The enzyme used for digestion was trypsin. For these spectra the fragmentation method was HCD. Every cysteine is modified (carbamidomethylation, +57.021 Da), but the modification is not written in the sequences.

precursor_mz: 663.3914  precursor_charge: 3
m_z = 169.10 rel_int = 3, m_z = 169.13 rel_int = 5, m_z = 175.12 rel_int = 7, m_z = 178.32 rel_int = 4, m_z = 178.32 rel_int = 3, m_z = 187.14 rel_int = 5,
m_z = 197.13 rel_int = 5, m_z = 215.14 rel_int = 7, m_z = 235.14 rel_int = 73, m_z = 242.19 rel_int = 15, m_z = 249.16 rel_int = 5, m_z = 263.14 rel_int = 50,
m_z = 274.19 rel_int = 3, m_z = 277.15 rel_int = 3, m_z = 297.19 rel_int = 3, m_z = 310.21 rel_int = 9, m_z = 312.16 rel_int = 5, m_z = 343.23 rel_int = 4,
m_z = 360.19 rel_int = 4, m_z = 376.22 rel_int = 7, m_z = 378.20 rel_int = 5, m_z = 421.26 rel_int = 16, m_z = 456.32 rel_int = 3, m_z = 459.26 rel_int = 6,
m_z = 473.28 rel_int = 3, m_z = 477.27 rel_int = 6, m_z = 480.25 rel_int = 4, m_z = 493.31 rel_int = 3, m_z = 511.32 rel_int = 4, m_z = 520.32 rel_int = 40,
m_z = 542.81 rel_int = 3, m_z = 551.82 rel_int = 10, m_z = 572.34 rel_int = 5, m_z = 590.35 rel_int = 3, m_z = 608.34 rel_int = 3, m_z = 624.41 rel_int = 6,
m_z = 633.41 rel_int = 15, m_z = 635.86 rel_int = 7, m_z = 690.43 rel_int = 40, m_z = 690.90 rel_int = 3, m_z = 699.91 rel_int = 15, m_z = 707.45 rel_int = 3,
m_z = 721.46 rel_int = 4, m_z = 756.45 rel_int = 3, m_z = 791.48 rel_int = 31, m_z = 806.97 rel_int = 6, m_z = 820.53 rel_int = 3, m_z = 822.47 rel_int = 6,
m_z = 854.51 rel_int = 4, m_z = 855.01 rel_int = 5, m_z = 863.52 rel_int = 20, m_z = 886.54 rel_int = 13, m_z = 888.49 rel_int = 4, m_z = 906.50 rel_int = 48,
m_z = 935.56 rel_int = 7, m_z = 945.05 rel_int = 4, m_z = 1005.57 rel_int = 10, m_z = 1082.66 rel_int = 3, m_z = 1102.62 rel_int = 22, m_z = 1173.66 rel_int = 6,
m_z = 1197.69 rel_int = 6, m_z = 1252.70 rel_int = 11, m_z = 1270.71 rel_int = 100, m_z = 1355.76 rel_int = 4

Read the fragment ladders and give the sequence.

The 3+ precursor ion, m/z 663.3914, has neutral mass 1987.152 Da.

y ladder, read from the C-terminal end, beginning with water plus a proton (19.018):
y1 175.12: +156.10 = R
y2 274.19: +99.07 = V
y3 421.26: +147.07 = F
y4 520.32: +99.06 = V
y5 633.41: +113.09 = L/I
y6 690.43: +57.02 = G
y7 791.48: +101.05 = T
y8 906.50: +115.02 = D
y9 1005.57: +99.07 = V
y10 1102.62: +97.05 = P
y11 1173.66: +71.04 = A
y12 1270.71: +97.05 = P
Step from the final y ion to the whole peptide (MH+): 717.45 = a gap, left open

Beginning at a proton (1.007), read the b ions from the N-terminus:
b2 263.14: +262.13 = maybe V + Y; order not shown
b3 376.22: +113.08 = L/I
b4 477.27: +101.05 = T
b5 590.35: +113.08 = L/I
b? 886.54: +296.19 = a gap, left open
b? 1082.66: +196.12 = maybe P + V; order not shown
b? 1197.69: +115.03 = D
b? 1355.76: +158.07 = maybe A + S, or G + T; order not shown

Given the precursor mass, the b ion at 590.35 and the y ion at 1270.71 break bonds that are 128.11 apart: K

Result: [gap 262.13]LTLKPAPVDTGLVFVR, incomplete where a mass is shown. L = Leu or Ile.

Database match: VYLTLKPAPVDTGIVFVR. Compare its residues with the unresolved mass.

Gap 262.13 -> VY (262.132)
The whole peptide comes to 1987.151 Da, against 1987.152 measured.

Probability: 0.99
Peak annotations:
ion	m/z
internal PA	169.10
internal PV-CO	169.13
y1+	175.12
internal LT-CO	187.14
internal PV	197.13
internal LT	215.14
a2+	235.14
internal LK	242.19
internal YL-CO	249.16
b2+	263.14
y2+	274.19
internal YL	277.15
internal KPA	297.19
internal PVD	312.16
internal TLK	343.23
internal YLT-H2O	360.19
b3+	376.22
internal YLT	378.20
y3+	421.26
internal LTLK	456.32
b4-H2O+	459.26
b4+	477.27
internal PAPVD	480.25
y4+	520.32
y10-H2O++	542.81
y10++	551.82
b5-H2O+	572.34
b5+	590.35
y5+	633.41
y12++	635.86
y6+	690.43
y13-H2O++	690.90
y13++	699.91
y14++	756.45
y7+	791.48
y15++	806.97
y16-H2O++	854.51
y16-H2O++ M+1	855.01
y16++	863.52
b8+	886.54
y8-H2O+	888.49
y8+	906.50
y17++	945.05
y9+	1005.57
b10+	1082.66
y10+	1102.62
y11+	1173.66
b11+	1197.69
y12-H2O+	1252.70
y12+	1270.71
b13+	1355.76